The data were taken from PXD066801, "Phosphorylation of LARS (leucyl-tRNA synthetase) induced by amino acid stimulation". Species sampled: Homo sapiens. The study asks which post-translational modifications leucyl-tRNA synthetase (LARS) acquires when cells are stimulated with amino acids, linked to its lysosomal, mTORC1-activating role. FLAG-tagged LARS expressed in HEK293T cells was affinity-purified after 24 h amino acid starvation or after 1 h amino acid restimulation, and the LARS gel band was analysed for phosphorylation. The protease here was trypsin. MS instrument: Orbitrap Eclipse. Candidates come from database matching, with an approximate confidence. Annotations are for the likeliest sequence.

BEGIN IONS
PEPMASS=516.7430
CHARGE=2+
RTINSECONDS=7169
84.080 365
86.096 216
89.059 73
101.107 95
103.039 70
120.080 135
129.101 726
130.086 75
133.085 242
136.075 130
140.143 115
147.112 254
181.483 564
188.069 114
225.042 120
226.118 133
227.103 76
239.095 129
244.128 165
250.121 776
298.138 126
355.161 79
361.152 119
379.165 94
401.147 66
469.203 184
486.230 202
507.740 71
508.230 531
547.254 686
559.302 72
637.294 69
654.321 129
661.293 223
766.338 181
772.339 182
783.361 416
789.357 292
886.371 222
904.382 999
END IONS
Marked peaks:
147.112 y1
250.121 y2
379.165 y3
547.254 y5
661.293 y6
789.357 y7
904.382 y8
244.128 b2
486.230 b4
654.321 b6
783.361 b7
886.371 b8
129.101 y1-H2O
130.086 y1-NH3
361.152 y3-H2O
772.339 y7-NH3
226.118 b2-H2O
227.103 b2-NH3
355.161 b3-NH3
469.203 b4-NH3
637.294 b6-NH3
766.338 b7-NH3
101.107 a1
507.740 precursor-H2O++
508.230 precursor-NH3++
298.138 int(PAE)
401.147 int(PAEC)
84.080 K-NH3 immonium
Call: KDQNPAECK [very strong]
Mods: none; Formula: C41H69N13O16S; Mass error: +0.8 ppm; Intensity explained: 79%; Measured neutral mass: 1031.471 Da